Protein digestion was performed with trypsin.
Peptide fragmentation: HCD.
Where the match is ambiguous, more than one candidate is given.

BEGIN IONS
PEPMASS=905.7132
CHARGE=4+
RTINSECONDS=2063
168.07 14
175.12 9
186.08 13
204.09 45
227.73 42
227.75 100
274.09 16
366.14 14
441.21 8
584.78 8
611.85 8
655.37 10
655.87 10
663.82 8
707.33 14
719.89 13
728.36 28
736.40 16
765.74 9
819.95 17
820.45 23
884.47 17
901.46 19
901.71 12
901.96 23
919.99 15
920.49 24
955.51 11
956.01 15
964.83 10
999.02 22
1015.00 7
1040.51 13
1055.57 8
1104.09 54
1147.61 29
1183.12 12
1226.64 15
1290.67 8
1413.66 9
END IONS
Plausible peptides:
* KANSTPEPSQQSASPLSAAESLESPGSNRPVVAGLR | 90%
Modified residues: none
Calculated monoisotopic mass: 3618.8238 Da
Mass error: -0.0 ppm
Cleavages seen: 16 of 35
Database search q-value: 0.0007
Observed mass: 3618.824 Da
Ions assigned: y1 at 175.12; y12 2+ at 611.85; y13 2+ at 655.37; y14 2+ at 719.89; y16 2+ at 819.95; y17 2+ at 884.47; y18 2+ at 919.99; y19 2+ at 955.51; y20 2+ at 999.02; y21 2+ at 1055.57; y22 2+ at 1104.09; y22 3+ at 736.40; y23 2+ at 1147.61; y24 2+ at 1183.12; y25 2+ at 1226.64; y26 2+ at 1290.67; y29 3+ at 964.83; b7 at 728.36; b10 at 1040.51; b11 2+ at 584.78; b13 2+ at 663.82; b14 at 1413.66; b14 2+ at 707.33; parent-NH3 4+ at 901.46; internal PSQQ at 441.21; y13 2+ 13C at 655.87; y16 2+ 13C at 820.45; parent-NH3 4+ 13C at 901.71; parent-NH3 4+ 13C2 at 901.96; y18 2+ 13C at 920.49; y19 2+ 13C at 956.01